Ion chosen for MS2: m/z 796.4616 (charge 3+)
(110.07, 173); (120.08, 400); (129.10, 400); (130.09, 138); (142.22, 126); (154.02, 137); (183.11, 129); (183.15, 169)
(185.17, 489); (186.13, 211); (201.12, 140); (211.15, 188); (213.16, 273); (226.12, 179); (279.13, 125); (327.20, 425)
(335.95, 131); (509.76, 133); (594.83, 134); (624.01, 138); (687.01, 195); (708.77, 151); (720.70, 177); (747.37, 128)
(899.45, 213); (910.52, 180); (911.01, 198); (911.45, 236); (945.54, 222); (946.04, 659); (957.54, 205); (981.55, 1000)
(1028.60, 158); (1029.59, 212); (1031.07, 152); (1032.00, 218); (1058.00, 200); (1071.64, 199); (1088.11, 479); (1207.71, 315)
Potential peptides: {"LVNVAAEQ[Deamidated]LGALHILVNNAGITR": "moderate"}
Measured neutral mass: 2386.363 Da
Fragment matches:
(110.07, 173) "H immonium"; (120.08, 400) "unknown"; (129.10, 400) "unknown"; (130.09, 138) "unknown"; (142.22, 126) "unknown"; (154.02, 137) "unknown"; (183.11, 129) "unknown"; (183.15, 169) "unknown"
(185.17, 489) "a2"; (186.13, 211) "y3-H2O 2+"; (201.12, 140) "unknown"; (211.15, 188) "unknown"; (213.16, 273) "b2"; (226.12, 179) "unknown"; (279.13, 125) "unknown"; (327.20, 425) "b3"
(335.95, 131) "unknown"; (509.76, 133) "unknown"; (594.83, 134) "unknown"; (624.01, 138) "unknown"; (687.01, 195) "unknown"; (708.77, 151) "unknown"; (720.70, 177) "unknown"; (747.37, 128) "unknown"
(899.45, 213) "unknown"; (910.52, 180) "y17 2+"; (911.01, 198) "unknown"; (911.45, 236) "unknown"; (945.54, 222) "unknown"; (946.04, 659) "y18 2+"; (957.54, 205) "y9"; (981.55, 1000) "y19 2+"
(1028.60, 158) "unknown"; (1029.59, 212) "unknown"; (1031.07, 152) "y20 2+"; (1032.00, 218) "unknown"; (1058.00, 200) "unknown"; (1071.64, 199) "unknown"; (1088.11, 479) "y21 2+"; (1207.71, 315) "y11"

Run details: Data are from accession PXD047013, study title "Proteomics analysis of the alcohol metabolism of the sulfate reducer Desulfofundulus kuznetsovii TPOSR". This one is from Desulfofundulus sp. TPOSR. Sample conditions: strain: TPOSR (DSM 110707); genome: GCF_011393055.1; material: cells; treatment: lactate (20 mM) as electron donor; time: mid-exponential phase. The proteins underwent trypsin digestion. Which instrument and fragmentation? Orbitrap Exploris 480 and HCD.